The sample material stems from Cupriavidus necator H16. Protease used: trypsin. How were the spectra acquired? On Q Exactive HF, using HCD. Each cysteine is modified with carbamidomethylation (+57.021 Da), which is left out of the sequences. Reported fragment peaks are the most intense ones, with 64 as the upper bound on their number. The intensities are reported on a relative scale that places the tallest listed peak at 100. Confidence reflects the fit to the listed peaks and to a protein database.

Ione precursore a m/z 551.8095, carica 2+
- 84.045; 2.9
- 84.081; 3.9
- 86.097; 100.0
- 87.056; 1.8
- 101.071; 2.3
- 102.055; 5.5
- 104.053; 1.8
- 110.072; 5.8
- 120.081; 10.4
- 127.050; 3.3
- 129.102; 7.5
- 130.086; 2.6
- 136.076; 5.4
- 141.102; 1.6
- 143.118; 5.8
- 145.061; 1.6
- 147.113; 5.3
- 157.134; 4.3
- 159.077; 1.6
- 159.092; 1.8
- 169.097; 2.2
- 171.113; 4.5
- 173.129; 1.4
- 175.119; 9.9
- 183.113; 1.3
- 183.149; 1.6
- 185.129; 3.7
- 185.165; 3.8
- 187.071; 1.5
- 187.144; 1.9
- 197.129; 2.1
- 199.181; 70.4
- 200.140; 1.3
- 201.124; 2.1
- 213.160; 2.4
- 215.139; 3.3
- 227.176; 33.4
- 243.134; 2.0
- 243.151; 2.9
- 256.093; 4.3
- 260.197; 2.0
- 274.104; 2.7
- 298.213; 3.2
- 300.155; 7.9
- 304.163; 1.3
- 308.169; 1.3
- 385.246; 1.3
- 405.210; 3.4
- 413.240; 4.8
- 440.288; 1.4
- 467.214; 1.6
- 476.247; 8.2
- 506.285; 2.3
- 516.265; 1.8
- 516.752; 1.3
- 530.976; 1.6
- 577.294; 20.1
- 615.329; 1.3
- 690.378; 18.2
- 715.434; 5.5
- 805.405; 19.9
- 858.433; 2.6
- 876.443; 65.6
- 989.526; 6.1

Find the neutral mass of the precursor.
1101.604 Da. Working: subtract the proton mass 1.00728 from the m/z, then multiply by 2.

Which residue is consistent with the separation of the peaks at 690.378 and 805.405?
The match is aspartate (D): gap 115.027, residue mass 115.027.

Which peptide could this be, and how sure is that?
LLADLTATER
Match confidence: firm
Other possibilities: -

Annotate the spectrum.
y1 at 175.119, y2 at 304.163, y3 at 405.210, y4 at 476.247, y5 at 577.294, y6 at 690.378, y7 at 805.405, y8 at 876.443, y9 at 989.526, b2 at 227.176, b3 at 298.213, b4 at 413.240, y8-H2O at 858.433, a2 at 199.181, a4 at 385.246, LA-CO internal at 157.134, AD-CO internal at 159.077, LA internal at 185.129, AD internal at 187.071, LT-CO internal at 187.144, LT-H2O internal at 197.129, LT internal at 215.139, LAD internal at 300.155, imm E-H2O at 84.045, imm L/I at 86.097, imm E at 102.055

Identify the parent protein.
MarR family transcriptional regulator (E6A55_00395, A0AAE5ZAD0), residues 146 to 155 (not unique: other genes encoding it, 1).

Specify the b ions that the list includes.
b2, b3 and b4.